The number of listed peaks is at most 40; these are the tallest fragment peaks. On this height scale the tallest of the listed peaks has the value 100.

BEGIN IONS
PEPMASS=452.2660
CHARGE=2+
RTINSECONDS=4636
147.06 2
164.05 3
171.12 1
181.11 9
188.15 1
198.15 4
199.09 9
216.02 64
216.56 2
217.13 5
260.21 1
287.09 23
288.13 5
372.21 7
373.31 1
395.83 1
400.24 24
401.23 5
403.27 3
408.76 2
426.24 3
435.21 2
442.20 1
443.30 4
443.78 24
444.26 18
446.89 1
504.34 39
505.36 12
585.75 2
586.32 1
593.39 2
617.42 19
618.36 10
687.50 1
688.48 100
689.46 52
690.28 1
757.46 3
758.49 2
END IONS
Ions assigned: y1+ +K at 147.06 | y2+ +L at 260.21 | y4+ +PF at 504.34 | y5+ +I at 617.42 | y6+ +A at 688.48 | b2+ +SQ at 216.02 | b3+ +A at 287.09 | b4+ +I at 400.24 | b7+ +PFL at 757.46 | b2-H2O+ at 198.15 | b2-NH3+ at 199.09 | a4+ at 372.21 | precursor-H2O++ at 443.30 | precursor-NH3++ at 444.26 | b4+ 13C at 401.23 | y4+ 13C at 505.36 | y5+ 13C at 618.36 | y6+ 13C at 689.46 | b7+ 13C at 758.49
Putative peptide: SQAIPFLK
Estimated probability: 99%
Formula: C43H70N10O11 | Calculated mass: 902.5226 Da | Share of listed intensity explained: 85% | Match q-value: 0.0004 | Organism: Prymnesium parvum | Observed mass: 902.517 Da | Stretches of unproven order: S1-Q2, P5-F6

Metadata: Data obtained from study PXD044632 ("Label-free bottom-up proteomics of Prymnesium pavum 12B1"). Biological source: Prymnesium parvum. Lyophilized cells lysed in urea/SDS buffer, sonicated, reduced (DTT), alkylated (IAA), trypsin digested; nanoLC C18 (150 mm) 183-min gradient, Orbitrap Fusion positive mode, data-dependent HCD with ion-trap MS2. The sample: strain: 12B1; material: lyophilized cell pellet; extract: tryptic peptides (urea/SDS lysate). Protease used: trypsin. Spectra were acquired by CID fragmentation; the instrument was Orbitrap Fusion. Expect fragment mass errors of up to 0.5 m/z.